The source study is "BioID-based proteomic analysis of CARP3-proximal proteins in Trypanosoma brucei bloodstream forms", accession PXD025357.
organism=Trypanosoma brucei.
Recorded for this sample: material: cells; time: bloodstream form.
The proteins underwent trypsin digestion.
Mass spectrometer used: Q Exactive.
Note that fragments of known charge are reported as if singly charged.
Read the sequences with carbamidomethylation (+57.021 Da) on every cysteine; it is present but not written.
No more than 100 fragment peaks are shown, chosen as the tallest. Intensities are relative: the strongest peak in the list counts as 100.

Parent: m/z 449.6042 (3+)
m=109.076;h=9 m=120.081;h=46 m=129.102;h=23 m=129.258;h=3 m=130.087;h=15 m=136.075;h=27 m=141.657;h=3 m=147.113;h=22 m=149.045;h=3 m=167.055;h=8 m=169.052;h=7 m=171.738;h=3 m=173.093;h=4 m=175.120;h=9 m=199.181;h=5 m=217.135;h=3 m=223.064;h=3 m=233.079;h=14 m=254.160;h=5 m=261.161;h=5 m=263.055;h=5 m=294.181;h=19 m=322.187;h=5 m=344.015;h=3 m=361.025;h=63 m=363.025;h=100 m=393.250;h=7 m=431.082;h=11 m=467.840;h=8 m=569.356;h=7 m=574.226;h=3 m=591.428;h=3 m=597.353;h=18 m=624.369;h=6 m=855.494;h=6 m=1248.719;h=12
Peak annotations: 147.11 -> y(1) +K | 294.18 -> y(2) +F | 393.25 -> y(3) +V | 624.37 -> y(10)^2+ | 597.35 -> b(5) | 129.10 -> y(1)-H2O | 130.09 -> y(1)-NH3 | 569.36 -> a(5) | 120.08 -> immonium F
Peptide candidates:
1) VPRPFPFIVFK	0.99
Mods: none
Formula: C70H103N15O12
Precursor error: -0.2 ppm
Explained intensity: 33%
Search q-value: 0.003
Protein match: Bifunctional dihydrofolate reductase-thymidylate synthase (Q27783)
Location: 486-496
Taxon: Trypanosoma brucei
Precursor neutral mass: 1345.791 Da
Order taken from the database: P2-F5, P6-I8